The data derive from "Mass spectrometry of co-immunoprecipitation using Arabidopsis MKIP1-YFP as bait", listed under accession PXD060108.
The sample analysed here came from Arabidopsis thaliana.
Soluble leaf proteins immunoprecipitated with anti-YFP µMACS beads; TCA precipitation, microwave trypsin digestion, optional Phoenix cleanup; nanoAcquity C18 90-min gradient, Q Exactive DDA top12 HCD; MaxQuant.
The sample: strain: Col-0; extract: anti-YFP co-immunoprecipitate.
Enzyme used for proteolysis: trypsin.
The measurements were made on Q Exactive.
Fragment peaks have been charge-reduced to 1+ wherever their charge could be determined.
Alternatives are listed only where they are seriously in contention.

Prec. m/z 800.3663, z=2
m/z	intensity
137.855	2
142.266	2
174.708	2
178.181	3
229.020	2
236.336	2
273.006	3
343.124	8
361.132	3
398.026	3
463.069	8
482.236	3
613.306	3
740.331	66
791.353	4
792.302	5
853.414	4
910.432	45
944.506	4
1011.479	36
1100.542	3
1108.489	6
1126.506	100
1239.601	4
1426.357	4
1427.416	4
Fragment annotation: y4 at 482.24, y7 +GNS at 740.33, y8 +I at 853.41, y9 +G at 910.43, y10 +T at 1011.48, y11 +D at 1126.51, y12 +I at 1239.60, b4 at 361.13, y11-H2O at 1108.49, b4-H2O at 343.12, precursor-H2O++ at 791.35
Top candidate: ASDSIDTGIGNSYGSR - 90%
Modifications: none
Molecular formula: C64H102N20O28
Share of listed intensity explained: 85%
Backbone bonds with an ion: 7 of 15
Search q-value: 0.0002